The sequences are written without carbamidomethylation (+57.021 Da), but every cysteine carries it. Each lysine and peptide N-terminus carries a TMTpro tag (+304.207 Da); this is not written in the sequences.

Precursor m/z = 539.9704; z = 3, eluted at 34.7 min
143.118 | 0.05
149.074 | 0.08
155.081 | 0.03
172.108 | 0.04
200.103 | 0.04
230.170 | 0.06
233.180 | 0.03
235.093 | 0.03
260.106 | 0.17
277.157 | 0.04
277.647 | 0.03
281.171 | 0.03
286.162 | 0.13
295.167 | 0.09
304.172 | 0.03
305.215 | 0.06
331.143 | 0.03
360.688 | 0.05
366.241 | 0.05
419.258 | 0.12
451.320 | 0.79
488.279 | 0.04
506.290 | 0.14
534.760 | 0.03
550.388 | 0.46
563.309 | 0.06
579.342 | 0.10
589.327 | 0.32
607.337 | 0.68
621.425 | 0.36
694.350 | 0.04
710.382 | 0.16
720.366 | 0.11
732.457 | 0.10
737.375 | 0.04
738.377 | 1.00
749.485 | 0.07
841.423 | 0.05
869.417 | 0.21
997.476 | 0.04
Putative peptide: NSTMMQAVK
How sure: 99%
Calculated monoisotopic mass: 1616.8875 Da
Backbone bonds with an ion: 8 of 8
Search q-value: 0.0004
From protein: mRNA-decapping enzyme 1A (DCP1A, Q9NPI6)
Taxon: Homo sapiens
Precursor neutral mass: 1616.889 Da
Residues the ladder does not order: none
Matched peaks: 738.377 = b4+ | 451.320 = y1+ | 607.337 = b3+ | 550.388 = y2+ | 621.425 = y3+ | 589.327 = b3-H2O+ | 869.417 = b5+ | 260.106 = internal MQ | 710.382 = a4+ | 506.290 = b2+ | 419.258 = b1+ | 720.366 = b4-H2O+ | 732.457 = y4-NH3+ | 579.342 = a3+ | 749.485 = y4+ | 305.215 = tag ion | 841.423 = a5+ | 172.108 = internal QA-CO | 488.279 = b2-H2O+ | 997.476 = b6+ | 200.103 = internal QA | 331.143 = internal MQA

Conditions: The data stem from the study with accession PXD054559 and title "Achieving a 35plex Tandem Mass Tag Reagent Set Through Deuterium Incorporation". The sample analysed here came from Homo sapiens. The proteins were cleaved with trypsin. Peptide fragmentation: HCD.